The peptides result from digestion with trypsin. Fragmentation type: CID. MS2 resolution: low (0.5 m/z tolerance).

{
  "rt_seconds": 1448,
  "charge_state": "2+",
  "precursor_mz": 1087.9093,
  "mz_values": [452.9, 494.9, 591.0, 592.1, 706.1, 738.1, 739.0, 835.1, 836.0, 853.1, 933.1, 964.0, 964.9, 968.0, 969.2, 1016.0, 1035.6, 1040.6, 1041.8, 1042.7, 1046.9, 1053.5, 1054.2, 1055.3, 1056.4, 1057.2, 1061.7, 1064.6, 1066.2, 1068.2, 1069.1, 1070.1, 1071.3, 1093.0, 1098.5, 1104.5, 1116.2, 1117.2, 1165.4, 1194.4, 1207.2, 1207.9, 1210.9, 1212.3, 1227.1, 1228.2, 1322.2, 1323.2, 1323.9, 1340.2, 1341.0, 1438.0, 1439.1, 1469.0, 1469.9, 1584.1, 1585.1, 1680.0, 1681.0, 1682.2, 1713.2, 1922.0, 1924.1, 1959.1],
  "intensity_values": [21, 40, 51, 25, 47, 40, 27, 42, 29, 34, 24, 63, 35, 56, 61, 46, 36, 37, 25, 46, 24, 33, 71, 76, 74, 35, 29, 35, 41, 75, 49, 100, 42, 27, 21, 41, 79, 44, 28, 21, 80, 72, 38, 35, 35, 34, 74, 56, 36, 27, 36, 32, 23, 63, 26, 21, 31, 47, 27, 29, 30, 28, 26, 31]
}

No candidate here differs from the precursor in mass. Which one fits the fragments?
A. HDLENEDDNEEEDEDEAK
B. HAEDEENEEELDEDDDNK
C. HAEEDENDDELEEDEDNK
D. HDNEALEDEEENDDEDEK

Answer: A (HDLENEDDNEEEDEDEAK).

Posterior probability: 0.99
Labelled peaks: 591.0 [y5]; 706.1 [y6]; 835.1 [y7]; 964.0 [y8]; 1093.0 [y9]; 1207.2 [y10]; 1322.2 [y11]; 494.9 [b4]; 738.1 [b6]; 853.1 [b7]; 968.0 [b8]; 1340.2 [b11]; 1713.2 [b14]; 1194.4 [b10-17]; 964.9 [y8 M+1]; 1323.2 [y11 M+1]